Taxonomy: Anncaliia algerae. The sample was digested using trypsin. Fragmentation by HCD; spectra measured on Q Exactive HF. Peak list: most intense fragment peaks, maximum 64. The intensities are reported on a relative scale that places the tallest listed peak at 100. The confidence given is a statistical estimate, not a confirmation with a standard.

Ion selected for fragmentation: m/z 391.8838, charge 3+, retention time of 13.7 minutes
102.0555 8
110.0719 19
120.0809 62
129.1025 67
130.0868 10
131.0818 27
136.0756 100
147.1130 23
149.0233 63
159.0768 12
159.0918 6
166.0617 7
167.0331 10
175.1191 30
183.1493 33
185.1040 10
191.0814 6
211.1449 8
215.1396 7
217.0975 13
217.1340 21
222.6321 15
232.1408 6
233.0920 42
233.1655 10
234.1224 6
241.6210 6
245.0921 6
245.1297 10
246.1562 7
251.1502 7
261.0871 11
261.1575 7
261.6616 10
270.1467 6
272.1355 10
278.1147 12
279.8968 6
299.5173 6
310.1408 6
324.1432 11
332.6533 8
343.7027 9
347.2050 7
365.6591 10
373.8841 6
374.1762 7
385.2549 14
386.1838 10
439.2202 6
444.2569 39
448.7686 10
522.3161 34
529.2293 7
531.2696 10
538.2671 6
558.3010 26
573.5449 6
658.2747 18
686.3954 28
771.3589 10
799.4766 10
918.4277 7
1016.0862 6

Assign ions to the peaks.
  175.1191 y1
  246.1562 y2
  347.2050 y3
  444.2569 y4
  222.6321 y4²⁺
  558.3010 y5
  686.3954 y6
  343.7027 y6²⁺
  799.4766 y7
  448.7686 y8²⁺
  299.5173 y8³⁺
  278.1147 b2
  261.0871 b2-NH3
  270.1467 internal-PTA
  136.0756 Imm-Y

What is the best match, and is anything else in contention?
YNPLKNPTAR (confident)